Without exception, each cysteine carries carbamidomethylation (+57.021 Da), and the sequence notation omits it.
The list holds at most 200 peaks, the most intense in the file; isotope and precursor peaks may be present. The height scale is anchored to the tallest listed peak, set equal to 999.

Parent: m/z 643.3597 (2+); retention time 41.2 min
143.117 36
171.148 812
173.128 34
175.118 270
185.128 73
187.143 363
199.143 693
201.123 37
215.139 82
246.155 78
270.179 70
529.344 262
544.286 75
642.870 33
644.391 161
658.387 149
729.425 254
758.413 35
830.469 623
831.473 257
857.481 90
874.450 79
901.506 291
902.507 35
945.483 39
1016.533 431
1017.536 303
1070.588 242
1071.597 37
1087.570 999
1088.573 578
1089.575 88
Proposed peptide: VVADATAEGLLAR - 99%
Modified residues: none; Formula: C55H96N16O19; Monoisotopic mass: 1284.7038 Da; Precursor mass error: +0.8 ppm; Share of listed intensity explained: 83%; Cleavages seen: 9 of 12; Residues whose order the peaks leave open: G9-L11
Matched peaks: a2 = 171.148; y1 = 175.118; int LA = 185.128; b2 = 199.143; y2 = 246.155; b3 = 270.179; y5 = 529.344; y11(2+) = 544.286; y6 = 658.387; y7 = 729.425; y8 = 830.469; y8+i = 831.473; y9 = 901.506; y9+i = 902.507; y10 = 1016.533; y10+i = 1017.536; y11 = 1087.570; y11+i = 1088.573; y11+2i = 1089.575

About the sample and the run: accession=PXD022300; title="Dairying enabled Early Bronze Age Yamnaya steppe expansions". Recorded for this sample: organism: Homo sapiens; material: dental calculus (ancient). Protein digestion was performed with trypsin. Instrument used: Q Exactive HF.